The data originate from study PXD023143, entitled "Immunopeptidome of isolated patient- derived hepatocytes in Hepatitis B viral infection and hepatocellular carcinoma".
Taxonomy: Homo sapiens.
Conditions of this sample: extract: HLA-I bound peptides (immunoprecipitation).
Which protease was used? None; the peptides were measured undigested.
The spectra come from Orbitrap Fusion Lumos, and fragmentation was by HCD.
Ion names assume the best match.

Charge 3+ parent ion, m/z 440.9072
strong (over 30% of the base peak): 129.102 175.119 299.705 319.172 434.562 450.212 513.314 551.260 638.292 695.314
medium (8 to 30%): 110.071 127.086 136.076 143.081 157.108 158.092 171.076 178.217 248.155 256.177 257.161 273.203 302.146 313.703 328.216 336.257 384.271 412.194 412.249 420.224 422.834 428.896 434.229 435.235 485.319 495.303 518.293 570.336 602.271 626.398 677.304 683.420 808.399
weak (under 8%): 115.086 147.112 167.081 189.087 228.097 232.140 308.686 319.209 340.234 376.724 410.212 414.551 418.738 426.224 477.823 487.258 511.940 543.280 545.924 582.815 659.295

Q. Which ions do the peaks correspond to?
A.
175.119	y1 +R
232.140	y2 +G
319.172	y3 +S
450.212	y4 +M
551.260	y5 +T
638.292	y6 +S
695.314	y7 +G
808.399	y8 +I
256.177	b2 +RV
384.271	b3 +K
513.314	b4 +E
257.161	b4++
626.398	b5 +I
313.703	b5++
683.420	b6 +G
157.108	y1-H2O
158.092	y1-NH3
302.146	y3-NH3
677.304	y7-H2O
495.303	b4-H2O
248.155	b4-H2O++
376.724	b7-H2O++
485.319	a4
435.235	parent-NH3+++
171.076	int(ST-H2O)
189.087	int(ST)

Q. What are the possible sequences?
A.
#1 RVKEIGSTMSGR [secure, 99%]

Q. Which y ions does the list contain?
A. y1, y2, y3, y4, y5, y6, y7 and y8.